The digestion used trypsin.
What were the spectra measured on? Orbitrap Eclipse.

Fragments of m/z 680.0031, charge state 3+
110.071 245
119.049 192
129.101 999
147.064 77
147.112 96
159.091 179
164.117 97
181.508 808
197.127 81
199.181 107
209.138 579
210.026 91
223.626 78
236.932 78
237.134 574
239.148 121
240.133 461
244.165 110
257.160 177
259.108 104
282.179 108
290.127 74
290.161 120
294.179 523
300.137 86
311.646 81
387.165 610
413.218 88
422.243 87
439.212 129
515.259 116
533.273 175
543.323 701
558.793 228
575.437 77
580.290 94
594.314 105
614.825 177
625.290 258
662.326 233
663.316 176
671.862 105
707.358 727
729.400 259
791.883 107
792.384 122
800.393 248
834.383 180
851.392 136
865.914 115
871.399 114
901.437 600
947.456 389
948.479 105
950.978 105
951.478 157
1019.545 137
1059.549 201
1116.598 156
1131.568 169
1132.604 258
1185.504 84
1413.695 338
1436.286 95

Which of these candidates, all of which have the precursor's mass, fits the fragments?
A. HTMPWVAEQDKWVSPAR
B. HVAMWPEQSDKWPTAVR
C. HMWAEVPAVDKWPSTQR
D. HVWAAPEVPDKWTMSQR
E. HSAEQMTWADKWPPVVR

The answer is B, HVAMWPEQSDKWPTAVR. A count of matched b and y ions gives 2 for A, 14 for B, 5 for C, 3 for D and 1 for E.

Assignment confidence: 99%
Peak labels:
ion	m/z
y5	543.323
y6	729.400
y9	1059.549
y10(2+)	594.314
y12	1413.695
y12(2+)	707.358
y13(2+)	800.393
y14(2+)	865.914
y15(2+)	901.437
y16(2+)	950.978
b2	237.134
b4	439.212
b5	625.290
b7	851.392
y2-NH3	257.160
y13-NH3(2+)	791.883
b3-H2O	290.161
a2	209.138
immonium H	110.071
immonium W	159.091
y13-NH3(2+) M+1	792.384
y16(2+) M+1	951.478